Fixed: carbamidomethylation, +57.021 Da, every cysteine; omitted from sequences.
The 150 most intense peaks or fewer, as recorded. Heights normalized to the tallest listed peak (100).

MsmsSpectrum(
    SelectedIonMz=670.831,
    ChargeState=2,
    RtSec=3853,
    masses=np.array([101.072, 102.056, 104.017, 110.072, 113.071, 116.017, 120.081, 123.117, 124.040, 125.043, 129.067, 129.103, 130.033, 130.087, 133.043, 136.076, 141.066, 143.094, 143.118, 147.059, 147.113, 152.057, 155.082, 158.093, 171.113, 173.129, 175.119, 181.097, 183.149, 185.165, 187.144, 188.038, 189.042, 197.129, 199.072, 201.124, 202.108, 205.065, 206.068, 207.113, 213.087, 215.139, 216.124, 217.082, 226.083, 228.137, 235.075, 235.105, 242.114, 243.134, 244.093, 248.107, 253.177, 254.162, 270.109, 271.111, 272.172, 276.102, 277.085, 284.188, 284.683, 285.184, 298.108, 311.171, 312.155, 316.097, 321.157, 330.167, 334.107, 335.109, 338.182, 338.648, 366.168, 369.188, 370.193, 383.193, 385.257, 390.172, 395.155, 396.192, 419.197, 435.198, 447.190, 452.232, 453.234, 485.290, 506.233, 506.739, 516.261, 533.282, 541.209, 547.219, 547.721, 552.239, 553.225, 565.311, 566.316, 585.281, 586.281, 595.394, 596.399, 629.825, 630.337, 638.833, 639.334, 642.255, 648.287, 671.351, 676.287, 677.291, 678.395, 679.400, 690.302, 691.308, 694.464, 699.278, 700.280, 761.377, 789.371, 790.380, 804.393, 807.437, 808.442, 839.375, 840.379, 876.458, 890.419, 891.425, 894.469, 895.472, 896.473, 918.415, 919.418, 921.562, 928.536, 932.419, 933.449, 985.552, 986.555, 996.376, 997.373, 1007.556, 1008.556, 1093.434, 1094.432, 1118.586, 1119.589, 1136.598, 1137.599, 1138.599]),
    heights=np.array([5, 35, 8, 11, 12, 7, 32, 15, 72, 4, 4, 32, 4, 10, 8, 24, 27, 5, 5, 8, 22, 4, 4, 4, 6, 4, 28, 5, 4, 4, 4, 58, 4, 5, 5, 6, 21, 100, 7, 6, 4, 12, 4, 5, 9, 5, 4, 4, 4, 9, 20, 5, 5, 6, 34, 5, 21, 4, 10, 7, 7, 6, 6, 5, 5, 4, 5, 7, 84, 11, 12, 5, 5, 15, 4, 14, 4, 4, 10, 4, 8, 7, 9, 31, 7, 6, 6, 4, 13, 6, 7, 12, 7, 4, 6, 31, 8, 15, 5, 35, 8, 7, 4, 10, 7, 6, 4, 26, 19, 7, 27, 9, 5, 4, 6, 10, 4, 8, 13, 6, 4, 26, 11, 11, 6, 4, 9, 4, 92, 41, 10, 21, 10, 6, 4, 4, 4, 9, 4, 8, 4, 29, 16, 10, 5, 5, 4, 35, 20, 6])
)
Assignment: GM(ox)ELSELINYR
Assignment confidence: very high
Chemical formula: C57H93N15O20S | Calculated mass: 1339.6442 Da | Matched intensity: 44% | Species: Ectocarpus siliculosus
Annotation: 102.06: E immonium, 136.08: Y immonium, 141.07: b2-CH4SO, 158.09: y1-NH3, 175.12: y1, 205.07: b2, 206.07: b2 isotope, 270.11: b3-CH4SO, 271.11: b3-CH4SO isotope, 312.16: int(ELS-H2O), 316.10: b3-H2O, 321.16: y2-NH3, 330.17: int(ELS), 334.11: b3, 335.11: b3 isotope, 338.18: y2, 383.19: b4-CH4SO, 390.17: int(M(ox)EL), 419.20: a4, 435.20: y3-NH3, 447.19: b4, 565.31: y4, 566.32: y4 isotope, 638.83: p-CH4SO++, 639.33: p-CH4SO++ isotope, 678.40: y5, 679.40: y5 isotope, 807.44: y6, 808.44: y6 isotope, 876.46: y7-H2O, 894.47: y7, 895.47: y7 isotope, 896.47: y7 2nd isotope, 1007.56: y8, 1008.56: y8 isotope, 1118.59: y9-H2O, 1119.59: y9-H2O isotope, 1136.60: y9, 1137.60: y9 isotope, 1138.60: y9 2nd isotope

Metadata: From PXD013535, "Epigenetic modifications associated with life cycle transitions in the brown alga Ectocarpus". Taxonomy: Ectocarpus siliculosus. Conditions of this sample: strain: Ec32; material: histones from isolated nuclei; extract: acid-extracted histones, SDS-PAGE gel band, protease digest. The proteins had been digested by trypsin. Which instrument and fragmentation? Q Exactive HF-X and HCD.